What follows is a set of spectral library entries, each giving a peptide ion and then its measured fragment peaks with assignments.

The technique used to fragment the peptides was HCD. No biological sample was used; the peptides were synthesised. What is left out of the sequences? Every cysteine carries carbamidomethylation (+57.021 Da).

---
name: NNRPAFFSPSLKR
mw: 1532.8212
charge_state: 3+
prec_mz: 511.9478
mz_values: [120.0809, 129.0662, 129.1023, 136.0757, 141.1023, 147.1131, 157.0969, 158.0918, 169.0973, 175.1190, 185.0919, 185.1285, 186.0867, 207.1125, 235.1074, 242.1859, 252.1693, 267.1492, 277.1465, 280.1652, 286.1870, 291.6895, 300.6949, 303.2134, 328.1675, 335.2073, 336.6825, 344.2111, 350.6792, 368.1658, 385.1944, 410.2165, 416.2980, 424.2137, 486.3076, 503.3302, 519.2291, 525.2899, 536.2578, 553.2841, 582.3718, 583.3596, 600.3826, 627.3913, 653.3752, 655.3285, 657.4128, 666.3011, 669.4041, 670.3934, 672.3576, 683.3242, 687.4144, 700.3524, 710.3986, 740.4775, 766.3630, 819.4263, 830.3954, 834.4835, 847.4207, 906.4592, 916.4423, 934.4510]
intensity_values: [100.00, 2.78, 10.76, 2.32, 1.83, 2.72, 4.70, 2.28, 3.33, 22.61, 5.00, 1.97, 1.81, 3.86, 3.31, 2.38, 2.59, 2.37, 2.72, 2.23, 4.63, 1.95, 28.34, 5.57, 2.79, 2.36, 7.52, 6.88, 2.84, 3.46, 12.42, 3.34, 9.45, 2.18, 2.63, 32.69, 2.50, 8.00, 7.61, 27.42, 3.91, 6.38, 78.61, 2.06, 2.07, 3.56, 2.08, 2.09, 2.67, 3.10, 24.65, 7.49, 34.33, 52.83, 3.28, 2.39, 2.59, 13.88, 2.58, 9.88, 12.04, 8.33, 3.11, 5.09]
ion: ["Imm-F", null, null, null, "internal-PA-CO", null, "internal-SP-CO", "y1-NH3", "internal-PA", "y1", "internal-SP", null, null, "internal-FS-CO", "internal-FS", "internal-LK", "y4²⁺", null, "b5²⁺", null, "y2-NH3", "y5-H2O²⁺", "y5²⁺", "y2", null, "y6-H2O²⁺", null, "y6²⁺", "b6²⁺", "b3-NH3", "b3", null, "y3", "b7²⁺", "y4-NH3", "y4", null, "a5", "b5-NH3", "b5", "y5-H2O", "y5-NH3", "y5", null, "y11²⁺", null, null, null, "y6-H2O", "y6-NH3", "a6", "b6-NH3", "y6", "b6", "y12²⁺", null, null, "a7", "b7-NH3", "y7", "b7", "a8", "b8-H2O", "b8"]
Confidence in the match: 99%